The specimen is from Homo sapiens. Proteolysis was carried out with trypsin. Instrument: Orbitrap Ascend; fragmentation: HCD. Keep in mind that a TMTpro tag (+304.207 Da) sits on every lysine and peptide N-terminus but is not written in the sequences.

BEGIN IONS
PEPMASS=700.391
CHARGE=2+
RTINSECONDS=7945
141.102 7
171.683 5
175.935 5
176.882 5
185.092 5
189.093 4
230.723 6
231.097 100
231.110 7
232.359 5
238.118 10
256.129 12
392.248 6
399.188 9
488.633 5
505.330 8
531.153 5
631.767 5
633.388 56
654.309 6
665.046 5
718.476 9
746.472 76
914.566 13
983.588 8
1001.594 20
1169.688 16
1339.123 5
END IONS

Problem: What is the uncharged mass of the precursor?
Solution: The neutral mass is 1398.767 Da, from (m/z − 1.00728) × 2.

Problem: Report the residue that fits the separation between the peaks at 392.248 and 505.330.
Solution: The gap comes to 113.082. The residue that fits is leucine or isoleucine (L/I), residue mass 113.084.

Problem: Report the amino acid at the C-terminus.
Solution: Residue: aspartate (D).

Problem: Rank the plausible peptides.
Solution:
#1 SLQLPASPAPD [very strong]

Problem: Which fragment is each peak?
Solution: 185.092 (int SP) | 231.097 (y2) | 238.118 (int PAS-H2O) | 256.129 (int PAS) | 392.248 (b1) | 399.188 (y4) | 505.330 (b2) | 633.388 (b3) | 654.309 (y7) | 718.476 (a4) | 746.472 (b4) | 914.566 (b6) | 983.588 (b7-H2O) | 1001.594 (b7) | 1169.688 (b9)

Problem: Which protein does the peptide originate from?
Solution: Pleckstrin homology domain-containing family A member 6 (PLEKHA6, Q9Y2H5), residues 842 to 852.